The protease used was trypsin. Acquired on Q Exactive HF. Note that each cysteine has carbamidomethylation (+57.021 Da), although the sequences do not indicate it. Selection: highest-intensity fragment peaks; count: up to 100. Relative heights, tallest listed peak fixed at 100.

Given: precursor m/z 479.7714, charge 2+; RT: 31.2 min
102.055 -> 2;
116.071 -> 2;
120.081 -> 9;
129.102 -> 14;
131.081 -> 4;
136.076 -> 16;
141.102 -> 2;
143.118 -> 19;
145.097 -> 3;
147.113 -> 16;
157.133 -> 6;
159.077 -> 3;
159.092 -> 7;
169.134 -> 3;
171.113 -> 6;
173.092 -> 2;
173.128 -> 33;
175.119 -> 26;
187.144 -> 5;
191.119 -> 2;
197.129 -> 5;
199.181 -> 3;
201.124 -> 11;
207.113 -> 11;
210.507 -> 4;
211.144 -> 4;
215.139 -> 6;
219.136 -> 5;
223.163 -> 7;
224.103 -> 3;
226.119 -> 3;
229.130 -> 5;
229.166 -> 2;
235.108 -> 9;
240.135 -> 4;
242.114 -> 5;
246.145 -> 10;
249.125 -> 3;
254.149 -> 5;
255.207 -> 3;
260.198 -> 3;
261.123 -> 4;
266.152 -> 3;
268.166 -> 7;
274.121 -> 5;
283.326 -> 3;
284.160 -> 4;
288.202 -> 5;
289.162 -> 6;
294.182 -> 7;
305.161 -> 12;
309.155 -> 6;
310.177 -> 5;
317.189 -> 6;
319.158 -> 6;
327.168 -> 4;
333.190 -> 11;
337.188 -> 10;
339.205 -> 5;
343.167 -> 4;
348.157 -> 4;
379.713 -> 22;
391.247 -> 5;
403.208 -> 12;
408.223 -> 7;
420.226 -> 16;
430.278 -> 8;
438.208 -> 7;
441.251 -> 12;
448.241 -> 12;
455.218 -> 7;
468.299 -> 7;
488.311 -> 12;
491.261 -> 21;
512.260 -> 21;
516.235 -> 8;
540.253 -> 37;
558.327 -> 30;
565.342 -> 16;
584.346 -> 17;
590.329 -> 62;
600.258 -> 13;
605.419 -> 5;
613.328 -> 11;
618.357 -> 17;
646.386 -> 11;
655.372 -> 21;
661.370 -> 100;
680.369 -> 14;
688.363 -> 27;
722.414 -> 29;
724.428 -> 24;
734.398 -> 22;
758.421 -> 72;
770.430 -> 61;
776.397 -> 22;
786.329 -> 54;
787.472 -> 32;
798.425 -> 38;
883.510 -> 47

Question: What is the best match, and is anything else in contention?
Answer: SLPAVASWK
Match confidence: 99%

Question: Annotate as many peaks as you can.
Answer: 661.370 is y6, 758.421 is y7, 590.329 is y5, 173.128 is a2, 379.713 is y7++, 491.261 is y4, 147.113 is y1, 420.226 is y3, 129.102 is y1-H2O, 201.124 is b2, 333.190 is y2, 159.092 is immonium W, 268.166 is int. PAV, 339.205 is int. PAVA

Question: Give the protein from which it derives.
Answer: Phosphoserine aminotransferase (CHLRE_07g331550v5, A8IH03), residues 171 to 179.

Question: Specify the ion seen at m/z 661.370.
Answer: The signal at m/z 661.370 corresponds to y6, namely the last 6 residues (AVASWK), charge 1+.

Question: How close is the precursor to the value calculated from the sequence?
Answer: theoretical_mz=479.7715; error=-0.1 ppm.

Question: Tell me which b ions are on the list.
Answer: b2.